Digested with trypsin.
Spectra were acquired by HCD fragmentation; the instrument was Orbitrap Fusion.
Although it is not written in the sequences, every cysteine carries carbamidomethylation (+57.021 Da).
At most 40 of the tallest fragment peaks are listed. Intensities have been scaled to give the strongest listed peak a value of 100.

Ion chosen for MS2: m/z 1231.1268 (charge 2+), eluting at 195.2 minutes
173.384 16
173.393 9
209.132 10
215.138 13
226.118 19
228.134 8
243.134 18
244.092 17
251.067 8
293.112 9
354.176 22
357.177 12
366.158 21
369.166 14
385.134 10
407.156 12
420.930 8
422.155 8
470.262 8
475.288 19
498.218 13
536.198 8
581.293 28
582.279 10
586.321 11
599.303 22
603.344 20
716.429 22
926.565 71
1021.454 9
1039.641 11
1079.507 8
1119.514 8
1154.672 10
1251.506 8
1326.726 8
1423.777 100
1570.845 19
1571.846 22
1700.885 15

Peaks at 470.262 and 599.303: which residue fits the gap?
Gap of 129.041 observed, consistent with residue mass 129.043 for glutamate (E).

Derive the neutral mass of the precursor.
The value is 2460.239 Da, the product of (m/z − 1.00728) and 2.

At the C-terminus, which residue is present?
Lysine [K].

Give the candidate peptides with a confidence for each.
ELLNEYEFPGDDIPIIQGSALK
Certainty: 0.99

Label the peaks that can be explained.
1423.777 (y14) | 926.565 (y9) | 581.293 (b5-H2O) | 716.429 (y7) | 599.303 (b5) | 1571.846 (y15 iso1) | 603.344 (y6) | 1570.845 (y15) | 475.288 (y5) | 243.134 (b2) | 244.092 (int. NE) | 498.218 (int. PGDDI) | 215.138 (a2) | 407.156 (int. NEY) | 357.177 (int. LNE) | 1039.641 (y10) | 586.321 (y6-NH3) | 385.134 (int. PGDD) | 582.279 (b5-NH3) | 1154.672 (y11) | 1021.454 (b8-NH3) | 293.112 (int. EY) | 228.134 (int. LN) | 1326.726 (y13) | 422.155 (int. EYE) | 470.262 (b4) | 536.198 (int. NEYE)

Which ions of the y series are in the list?
y5, y6, y7, y9, y10, y11, y13, y14 and y15.

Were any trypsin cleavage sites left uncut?
No, none.